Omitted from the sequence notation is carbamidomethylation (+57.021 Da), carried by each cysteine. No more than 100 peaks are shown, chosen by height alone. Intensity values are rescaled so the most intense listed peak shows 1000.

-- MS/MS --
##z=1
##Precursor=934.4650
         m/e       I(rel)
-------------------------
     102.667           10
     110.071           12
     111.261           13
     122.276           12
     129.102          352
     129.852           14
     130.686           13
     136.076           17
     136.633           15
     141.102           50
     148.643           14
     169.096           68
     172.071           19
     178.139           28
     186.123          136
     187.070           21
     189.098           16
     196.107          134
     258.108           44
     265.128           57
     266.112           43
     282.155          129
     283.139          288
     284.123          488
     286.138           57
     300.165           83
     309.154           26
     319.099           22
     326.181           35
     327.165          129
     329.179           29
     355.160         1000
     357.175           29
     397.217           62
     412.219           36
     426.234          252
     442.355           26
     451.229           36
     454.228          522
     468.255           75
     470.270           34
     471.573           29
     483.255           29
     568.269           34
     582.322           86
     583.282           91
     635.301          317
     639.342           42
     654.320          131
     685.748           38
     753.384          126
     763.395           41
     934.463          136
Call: NGKPADAVY
Estimated confidence: very high, 99%
Calculated monoisotopic mass: 933.4556 Da | Mass error: +2.3 ppm | Cleavages seen: 7 of 8 | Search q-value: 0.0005 | From protein: Ras GTPase-activating protein-binding protein 1 (G3BP1, Q13283) | Location: 48-56
Peak annotations: 136.08 (immonium Y) | 172.07 (b(2)) | 300.17 (b(3)) | 397.22 (b(4)) | 451.23 (b(5)-NH3) | 468.26 (b(5)) | 583.28 (b(6)) | 635.30 (y(6)) | 654.32 (b(7)) | 753.38 (b(8)) | 763.40 (y(7)) | 934.46 (precursor)

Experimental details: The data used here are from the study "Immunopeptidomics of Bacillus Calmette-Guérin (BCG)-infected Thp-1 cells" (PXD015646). Conditions of this sample: organism: Homo sapiens infected with Mycobacterium bovis BCG; strain: THP-1; material: macrophage-like cells (PMA-differentiated); treatment: infection with BCG-GFP; extract: HLA class I-bound peptides (W6/32 immunoprecipitation); fraction: pooled odd HPLC fractions. The experiment did not involve protease digestion of the sample. Acquisition was done on Orbitrap Fusion Lumos.